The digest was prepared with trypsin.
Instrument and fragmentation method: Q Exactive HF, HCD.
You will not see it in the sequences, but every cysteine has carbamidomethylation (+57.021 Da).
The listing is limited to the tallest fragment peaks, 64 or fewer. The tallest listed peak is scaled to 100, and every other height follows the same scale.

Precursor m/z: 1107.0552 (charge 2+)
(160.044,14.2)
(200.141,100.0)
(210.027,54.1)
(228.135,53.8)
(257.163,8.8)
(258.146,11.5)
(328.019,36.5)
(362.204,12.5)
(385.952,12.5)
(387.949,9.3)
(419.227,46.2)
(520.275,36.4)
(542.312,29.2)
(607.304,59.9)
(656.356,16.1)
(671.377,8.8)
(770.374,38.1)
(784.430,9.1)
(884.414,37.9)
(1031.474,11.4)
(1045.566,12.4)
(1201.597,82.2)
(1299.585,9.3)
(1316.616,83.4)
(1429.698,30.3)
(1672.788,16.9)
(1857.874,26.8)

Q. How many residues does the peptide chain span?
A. 19 residues long.

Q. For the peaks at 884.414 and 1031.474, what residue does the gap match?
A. For a gap of 147.060, the match is phenylalanine (F), with residue mass 147.068.

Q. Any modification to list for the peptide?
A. Yes, report deamidation on N8.

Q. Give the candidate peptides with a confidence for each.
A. NIKWNQIN(deam)GLFNYSTGSQK [almost certain, 98%]

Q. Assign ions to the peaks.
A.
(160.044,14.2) unassigned
(200.141,100.0) a2
(210.027,54.1) unassigned
(228.135,53.8) b2
(257.163,8.8) y2-H2O
(258.146,11.5) y2-NH3
(328.019,36.5) unassigned
(362.204,12.5) y3
(385.952,12.5) unassigned
(387.949,9.3) unassigned
(419.227,46.2) y4
(520.275,36.4) y5
(542.312,29.2) b4
(607.304,59.9) y6
(656.356,16.1) b5
(671.377,8.8) unassigned
(770.374,38.1) y7
(784.430,9.1) unassigned
(884.414,37.9) y8
(1031.474,11.4) y9
(1045.566,12.4) unassigned
(1201.597,82.2) y11
(1299.585,9.3) y12-NH3
(1316.616,83.4) y12
(1429.698,30.3) y13
(1672.788,16.9) unassigned
(1857.874,26.8) y16

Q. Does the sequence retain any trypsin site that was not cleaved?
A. 1: after K3.